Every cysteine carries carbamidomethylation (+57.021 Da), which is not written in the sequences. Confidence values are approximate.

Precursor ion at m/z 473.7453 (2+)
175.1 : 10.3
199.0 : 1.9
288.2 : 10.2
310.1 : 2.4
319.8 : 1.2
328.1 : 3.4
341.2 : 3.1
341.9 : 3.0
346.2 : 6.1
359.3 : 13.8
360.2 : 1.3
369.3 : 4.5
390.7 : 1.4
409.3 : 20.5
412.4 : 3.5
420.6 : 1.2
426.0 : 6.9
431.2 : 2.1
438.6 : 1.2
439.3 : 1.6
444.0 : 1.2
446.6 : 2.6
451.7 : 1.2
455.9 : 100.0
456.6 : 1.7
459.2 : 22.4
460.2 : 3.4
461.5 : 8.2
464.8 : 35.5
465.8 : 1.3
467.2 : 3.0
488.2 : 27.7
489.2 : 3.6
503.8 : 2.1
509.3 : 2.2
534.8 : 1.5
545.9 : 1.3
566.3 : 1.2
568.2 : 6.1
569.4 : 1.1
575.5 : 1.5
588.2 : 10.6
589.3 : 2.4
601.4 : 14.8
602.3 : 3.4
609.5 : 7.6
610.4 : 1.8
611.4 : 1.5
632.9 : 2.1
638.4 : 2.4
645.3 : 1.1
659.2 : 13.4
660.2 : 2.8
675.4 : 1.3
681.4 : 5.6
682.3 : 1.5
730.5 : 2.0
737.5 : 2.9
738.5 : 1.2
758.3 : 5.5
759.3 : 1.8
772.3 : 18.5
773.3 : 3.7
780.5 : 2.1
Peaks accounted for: 175.1 -> y1, 288.2 -> y2, 328.1 -> b3-H2O, 341.2 -> y3-H2O, 346.2 -> b3, 359.3 -> y3, 360.2 -> y3 M+1, 409.3 -> y7(2+), 431.2 -> a4, 459.2 -> b4, 460.2 -> b4 M+1, 464.8 -> precursor-H2O(2+), 488.2 -> y4, 489.2 -> y4 M+1, 588.2 -> b5, 589.3 -> b5 M+1, 601.4 -> y5, 602.3 -> y5 M+1, 659.2 -> b6, 660.2 -> b6 M+1, 772.3 -> b7, 773.3 -> b7 M+1
Potential peptides:
#1 (+42.01)-SSELEALR 99%
Mods: acetylation on the N-terminus
Molecular formula: C39H67N11O16
Theoretical neutral mass: 945.4767 Da
Precursor mass error: -0.7 ppm
Intensity explained: 53%
Bonds covered: 6 of 7
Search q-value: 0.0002
From protein: Guanine nucleotide-binding protein subunit beta (CGI_10019080, K1PWZ3)

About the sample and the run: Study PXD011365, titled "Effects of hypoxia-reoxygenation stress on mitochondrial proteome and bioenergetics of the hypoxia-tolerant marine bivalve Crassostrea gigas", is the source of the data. Species sampled: Magallana gigas. Sample conditions: material: gill mitochondria; extract: phosphoprotein-enriched mitochondrial proteins. The peptides result from digestion with trypsin. Fragment masses are of low resolution, good to about 0.5 m/z.